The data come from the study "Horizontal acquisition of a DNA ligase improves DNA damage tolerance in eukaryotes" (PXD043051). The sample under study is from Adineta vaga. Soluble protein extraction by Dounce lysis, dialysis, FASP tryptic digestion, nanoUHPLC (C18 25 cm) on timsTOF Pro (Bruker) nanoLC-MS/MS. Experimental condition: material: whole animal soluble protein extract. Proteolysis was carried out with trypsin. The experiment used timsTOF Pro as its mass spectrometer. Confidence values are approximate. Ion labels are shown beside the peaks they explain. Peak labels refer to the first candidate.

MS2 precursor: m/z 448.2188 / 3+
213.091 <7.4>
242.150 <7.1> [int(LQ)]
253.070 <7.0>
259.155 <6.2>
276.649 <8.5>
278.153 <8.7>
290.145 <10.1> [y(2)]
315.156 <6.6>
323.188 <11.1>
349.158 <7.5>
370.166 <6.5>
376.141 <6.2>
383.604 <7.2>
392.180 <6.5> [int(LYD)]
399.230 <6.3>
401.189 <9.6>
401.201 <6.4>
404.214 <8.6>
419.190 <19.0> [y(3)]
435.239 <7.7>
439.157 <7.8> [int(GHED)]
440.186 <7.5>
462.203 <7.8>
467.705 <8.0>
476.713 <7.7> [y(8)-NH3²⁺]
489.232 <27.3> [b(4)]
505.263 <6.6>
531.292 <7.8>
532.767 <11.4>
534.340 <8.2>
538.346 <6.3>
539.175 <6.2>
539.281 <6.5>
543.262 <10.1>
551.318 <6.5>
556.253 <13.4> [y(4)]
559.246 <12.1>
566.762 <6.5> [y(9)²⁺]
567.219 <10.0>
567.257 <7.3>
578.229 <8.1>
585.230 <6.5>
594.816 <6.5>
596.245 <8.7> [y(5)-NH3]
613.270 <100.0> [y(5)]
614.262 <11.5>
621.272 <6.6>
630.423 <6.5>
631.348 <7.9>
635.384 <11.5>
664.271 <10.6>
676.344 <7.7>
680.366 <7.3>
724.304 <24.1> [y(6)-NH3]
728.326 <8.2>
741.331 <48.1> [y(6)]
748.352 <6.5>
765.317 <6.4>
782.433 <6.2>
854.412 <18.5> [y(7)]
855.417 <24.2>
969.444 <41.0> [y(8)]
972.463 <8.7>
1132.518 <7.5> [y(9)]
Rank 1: PLYDLQGHEDR
Match probability: 0.99
Runners-up: none close
Chemical formula: C58H87N17O20
Theoretical neutral mass: 1341.6313 Da
Mass error: +2.4 ppm
Matched intensity: 47%
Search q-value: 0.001
Peptide ends: one end was not made by the enzyme
Residues the ladder does not order: P1-L2, D10-R11